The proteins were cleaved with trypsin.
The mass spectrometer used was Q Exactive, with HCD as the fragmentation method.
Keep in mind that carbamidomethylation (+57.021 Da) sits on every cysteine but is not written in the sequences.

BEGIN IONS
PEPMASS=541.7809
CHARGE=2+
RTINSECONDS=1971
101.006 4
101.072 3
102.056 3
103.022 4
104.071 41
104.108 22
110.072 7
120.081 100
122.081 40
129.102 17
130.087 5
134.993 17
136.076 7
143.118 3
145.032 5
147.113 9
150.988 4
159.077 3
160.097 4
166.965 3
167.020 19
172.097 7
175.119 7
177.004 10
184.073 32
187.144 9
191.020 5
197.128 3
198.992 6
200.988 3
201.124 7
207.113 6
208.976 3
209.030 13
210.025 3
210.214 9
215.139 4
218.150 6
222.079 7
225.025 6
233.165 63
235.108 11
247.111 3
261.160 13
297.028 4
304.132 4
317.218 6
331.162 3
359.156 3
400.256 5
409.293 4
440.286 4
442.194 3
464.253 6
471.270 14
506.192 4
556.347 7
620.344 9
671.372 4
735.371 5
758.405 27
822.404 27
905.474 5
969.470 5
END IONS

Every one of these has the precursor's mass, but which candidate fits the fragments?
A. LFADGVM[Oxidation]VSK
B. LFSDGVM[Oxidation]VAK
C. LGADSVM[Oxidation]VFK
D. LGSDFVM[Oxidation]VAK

B; LFSDGVM[Oxidation]VAK.

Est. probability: 99%
Annotation: 147.113 y1 +K | 218.150 y2 +A | 317.218 y3 +V | 464.253 y4 +M[Oxidation] | 620.344 y6 +GV | 735.371 y7 +D | 822.404 y8 +S | 969.470 y9 +F | 261.160 b2 +LF | 129.102 y1-H2O | 130.087 y1-NH3 | 201.124 y2-NH3 | 400.256 y4-CH4SO | 556.347 y6-CH4SO | 671.372 y7-CH4SO | 758.405 y8-CH4SO | 905.474 y9-CH4SO | 233.165 a2 | 304.132 internal GVM[Oxidation] | 359.156 internal SDGV | 120.081 imm(F)